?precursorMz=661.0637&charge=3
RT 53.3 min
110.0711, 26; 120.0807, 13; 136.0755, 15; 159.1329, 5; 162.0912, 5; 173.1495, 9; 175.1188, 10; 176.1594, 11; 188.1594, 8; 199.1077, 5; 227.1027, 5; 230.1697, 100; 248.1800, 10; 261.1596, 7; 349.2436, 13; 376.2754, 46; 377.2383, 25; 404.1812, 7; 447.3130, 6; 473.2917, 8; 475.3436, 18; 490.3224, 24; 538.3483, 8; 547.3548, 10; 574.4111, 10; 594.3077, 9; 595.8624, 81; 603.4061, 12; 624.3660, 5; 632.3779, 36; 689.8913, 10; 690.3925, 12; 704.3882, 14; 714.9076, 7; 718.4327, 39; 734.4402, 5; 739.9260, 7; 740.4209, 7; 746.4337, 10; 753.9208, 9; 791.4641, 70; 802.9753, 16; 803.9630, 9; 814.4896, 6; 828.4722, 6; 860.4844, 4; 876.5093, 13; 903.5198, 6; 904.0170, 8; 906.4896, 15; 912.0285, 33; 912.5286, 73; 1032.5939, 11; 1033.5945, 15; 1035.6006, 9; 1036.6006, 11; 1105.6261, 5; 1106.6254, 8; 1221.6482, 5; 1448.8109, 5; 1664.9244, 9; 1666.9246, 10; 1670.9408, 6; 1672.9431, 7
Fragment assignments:
376.2754,y1 +K[+229.1629]
475.3436,y2 +V
574.4111,y3 +V
734.4402,y4 +C[+57.0215]
791.4641,y5 +G
906.4896,y6 +N[+0.9840]
632.3779,y7^2 +K[+229.1629]
689.8913,y8^2 +D
746.4337,y9^2 +I
802.9753,y10^2 +L
377.2383,b1 +[+229.1629]-F
490.3224,b2 +L
603.4061,b3 +I
718.4327,b4 +D
538.3483,b5^2 +K[+229.1629]
595.8624,b6^2 +N[+0.9840]
704.3882,b8^2 +GC[+57.0215]
753.9208,b9^2 +V
349.2436,a1
473.2917,DK[+229.1629] internal
120.0807,imm F
230.1697,whole tag
690.3925,y8^2 isotope
Peptide: [+229.1629]-FLIDK[+229.1629]N[+0.9840]GC[+57.0215]VVK[+229.1629] [secure]
Elemental formula: C82[13C]12H156N17[15N]3O23S
Mass error: +0.3 ppm
Bonds covered: 10 of 10
Protein match: Phospholipid hydroperoxide glutathione peroxidase GPX4 (Gpx4, O70325)
Position in protein: 168-178
Protein's organism: Mus musculus
Precursor neutral mass: 1980.169 Da

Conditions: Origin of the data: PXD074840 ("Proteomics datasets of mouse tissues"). Origin (species): Mus musculus. Sample conditions: strain: C57BL/6N; sex: male and female mixed in TMT set. Protease: trypsin. The instrument in this experiment was Orbitrap Exploris 240; ions were fragmented by HCD.